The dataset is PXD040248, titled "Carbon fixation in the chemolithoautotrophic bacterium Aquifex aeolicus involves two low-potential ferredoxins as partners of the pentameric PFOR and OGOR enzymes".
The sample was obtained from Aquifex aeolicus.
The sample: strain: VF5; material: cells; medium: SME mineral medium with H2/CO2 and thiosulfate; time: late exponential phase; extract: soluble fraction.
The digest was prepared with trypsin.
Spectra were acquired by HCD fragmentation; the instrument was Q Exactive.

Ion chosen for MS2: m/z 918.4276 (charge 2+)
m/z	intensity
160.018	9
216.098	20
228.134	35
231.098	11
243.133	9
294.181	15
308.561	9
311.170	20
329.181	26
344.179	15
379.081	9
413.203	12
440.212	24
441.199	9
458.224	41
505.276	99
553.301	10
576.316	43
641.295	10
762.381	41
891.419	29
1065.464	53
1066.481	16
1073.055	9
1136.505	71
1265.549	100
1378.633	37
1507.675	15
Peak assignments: y11+ = 1265.549, y4+ = 505.276, y10+ = 1136.505, y9+ = 1065.464, y5+ = 576.316, y7+ = 762.381, b4+ = 458.224, y12+ = 1378.633, b2+ = 228.134, y8+ = 891.419, b3+ = 329.181, b4-H2O+ = 440.212, b3-H2O+ = 311.170, int NT = 216.098, int TEI = 344.179, y2+ = 294.181, y13+ = 1507.675, int TE = 231.098, b5-H2O+ = 553.301, b4-NH3+ = 441.199, int EI = 243.133
Peptide: LNTEIEAC(pam)EGEAPNFK
Certainty: 90%
Modifications: propionamide on C8
Mass error: -0.0 ppm
Share of listed intensity explained: 91%
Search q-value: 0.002
Protein: Heterodisulfide reductase subunit A (hdrA, O66715)
Residues: 77-92